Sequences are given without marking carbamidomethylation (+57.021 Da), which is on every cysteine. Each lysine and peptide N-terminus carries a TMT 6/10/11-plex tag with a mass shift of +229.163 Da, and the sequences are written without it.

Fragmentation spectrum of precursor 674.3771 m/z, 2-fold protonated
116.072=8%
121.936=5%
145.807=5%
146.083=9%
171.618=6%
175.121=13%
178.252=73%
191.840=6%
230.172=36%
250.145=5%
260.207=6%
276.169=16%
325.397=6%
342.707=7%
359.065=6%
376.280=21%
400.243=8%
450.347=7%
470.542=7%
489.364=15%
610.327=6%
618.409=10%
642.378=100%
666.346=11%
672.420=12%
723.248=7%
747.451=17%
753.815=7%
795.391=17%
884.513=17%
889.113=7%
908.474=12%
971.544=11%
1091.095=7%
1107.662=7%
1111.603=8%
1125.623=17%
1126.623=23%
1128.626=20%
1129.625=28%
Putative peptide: M[Oxidation]SHEELK (very strong, 99%)
Modified residues: oxidation on M1; Formula: C52[13C]8H100N12[15N]2O18S; Mass error: +9.4 ppm; Matched intensity: 45%; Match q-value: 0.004; Measured neutral mass: 1346.740 Da; Stretches of unproven order: none
Fragment annotation:
642.378 parent-64(2+)
230.172 cleaved tag
376.280 y1
884.513 y5
795.391 b5-64
747.451 y4
489.364 y2
908.474 b6-64
971.544 y6
666.346 b4-64
618.409 y3
400.243 b2-64

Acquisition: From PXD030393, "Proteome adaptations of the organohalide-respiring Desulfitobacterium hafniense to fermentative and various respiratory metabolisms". The sample analysed here came from Desulfitobacterium hafniense DCB-2. Experimental condition: strain: DCB-2; material: cells; extract: OFF-Gel peptide fraction; fraction: 05. Proteins were cut into peptides with trypsin. Fragmentation by HCD; spectra measured on Orbitrap Fusion Lumos.